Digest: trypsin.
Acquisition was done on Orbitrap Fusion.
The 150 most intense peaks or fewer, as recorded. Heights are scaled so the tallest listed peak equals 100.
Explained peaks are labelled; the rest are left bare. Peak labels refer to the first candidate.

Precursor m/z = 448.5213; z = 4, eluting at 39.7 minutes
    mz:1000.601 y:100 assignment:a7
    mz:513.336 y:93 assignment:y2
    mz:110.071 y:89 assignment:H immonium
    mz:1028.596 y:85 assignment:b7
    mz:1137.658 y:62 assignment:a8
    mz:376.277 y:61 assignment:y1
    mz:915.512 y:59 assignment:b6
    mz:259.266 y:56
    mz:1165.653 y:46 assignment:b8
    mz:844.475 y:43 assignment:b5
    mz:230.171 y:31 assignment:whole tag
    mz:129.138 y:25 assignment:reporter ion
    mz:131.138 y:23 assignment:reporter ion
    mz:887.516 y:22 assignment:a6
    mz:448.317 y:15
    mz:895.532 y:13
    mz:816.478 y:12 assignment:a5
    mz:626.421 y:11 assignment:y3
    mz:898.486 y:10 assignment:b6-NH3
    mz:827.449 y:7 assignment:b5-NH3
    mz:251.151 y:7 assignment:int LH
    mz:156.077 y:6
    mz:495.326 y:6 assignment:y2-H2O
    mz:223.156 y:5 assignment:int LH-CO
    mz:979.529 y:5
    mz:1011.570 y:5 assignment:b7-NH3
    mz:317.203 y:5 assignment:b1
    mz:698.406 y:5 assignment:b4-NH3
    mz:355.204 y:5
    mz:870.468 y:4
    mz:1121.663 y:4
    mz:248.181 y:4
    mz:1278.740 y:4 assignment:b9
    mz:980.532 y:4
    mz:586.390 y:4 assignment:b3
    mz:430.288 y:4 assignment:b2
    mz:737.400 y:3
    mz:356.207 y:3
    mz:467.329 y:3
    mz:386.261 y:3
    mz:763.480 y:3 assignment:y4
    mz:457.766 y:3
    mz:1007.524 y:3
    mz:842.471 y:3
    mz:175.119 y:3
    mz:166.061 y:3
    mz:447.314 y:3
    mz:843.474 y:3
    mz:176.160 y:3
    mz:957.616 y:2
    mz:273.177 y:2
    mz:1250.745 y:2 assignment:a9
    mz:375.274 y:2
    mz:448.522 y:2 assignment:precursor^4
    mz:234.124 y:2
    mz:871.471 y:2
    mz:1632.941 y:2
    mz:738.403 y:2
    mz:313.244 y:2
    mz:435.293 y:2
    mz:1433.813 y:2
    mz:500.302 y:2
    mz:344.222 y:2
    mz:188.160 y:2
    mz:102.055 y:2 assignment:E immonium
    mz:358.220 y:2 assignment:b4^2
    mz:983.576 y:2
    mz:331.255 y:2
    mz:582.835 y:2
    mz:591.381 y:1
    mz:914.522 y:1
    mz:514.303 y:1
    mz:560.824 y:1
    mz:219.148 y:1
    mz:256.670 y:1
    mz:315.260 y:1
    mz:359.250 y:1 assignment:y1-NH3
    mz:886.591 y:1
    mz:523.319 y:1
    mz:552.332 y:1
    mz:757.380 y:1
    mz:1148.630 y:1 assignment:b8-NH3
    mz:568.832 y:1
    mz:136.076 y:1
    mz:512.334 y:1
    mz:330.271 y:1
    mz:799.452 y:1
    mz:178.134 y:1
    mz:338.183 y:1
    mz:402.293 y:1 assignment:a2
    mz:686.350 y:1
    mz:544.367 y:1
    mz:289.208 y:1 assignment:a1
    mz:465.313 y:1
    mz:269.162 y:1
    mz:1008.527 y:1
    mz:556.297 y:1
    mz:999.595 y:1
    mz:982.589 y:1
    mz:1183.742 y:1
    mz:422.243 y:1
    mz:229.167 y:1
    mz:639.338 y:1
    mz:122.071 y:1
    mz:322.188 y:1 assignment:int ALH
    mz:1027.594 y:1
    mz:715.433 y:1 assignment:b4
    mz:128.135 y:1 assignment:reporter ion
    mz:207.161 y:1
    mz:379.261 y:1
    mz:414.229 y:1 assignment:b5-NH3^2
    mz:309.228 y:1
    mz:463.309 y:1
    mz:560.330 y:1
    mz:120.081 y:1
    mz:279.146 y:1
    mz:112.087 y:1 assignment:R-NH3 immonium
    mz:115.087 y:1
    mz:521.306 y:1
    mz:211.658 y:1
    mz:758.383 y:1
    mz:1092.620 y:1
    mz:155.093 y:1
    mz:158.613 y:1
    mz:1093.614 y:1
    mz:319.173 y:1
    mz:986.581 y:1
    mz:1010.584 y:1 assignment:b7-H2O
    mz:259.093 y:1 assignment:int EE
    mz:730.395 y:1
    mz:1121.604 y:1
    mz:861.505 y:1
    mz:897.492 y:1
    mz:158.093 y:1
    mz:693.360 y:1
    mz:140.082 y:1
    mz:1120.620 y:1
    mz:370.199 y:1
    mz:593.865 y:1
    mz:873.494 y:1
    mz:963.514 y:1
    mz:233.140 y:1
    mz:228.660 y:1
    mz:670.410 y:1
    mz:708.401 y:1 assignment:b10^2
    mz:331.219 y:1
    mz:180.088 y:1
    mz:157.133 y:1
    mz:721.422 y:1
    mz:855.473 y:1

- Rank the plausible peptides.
  #1 [TMT6plex]-SLREEALHLHK[TMT6plex] 0.99

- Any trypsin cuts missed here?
  The sequence shows 1: after R3.

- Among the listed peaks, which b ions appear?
  b1, b2, b3, b4, b5, b6, b7, b8, b9 and b10.

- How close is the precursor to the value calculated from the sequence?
  The deviation from the calculated m/z of 448.5215 is -0.4 ppm.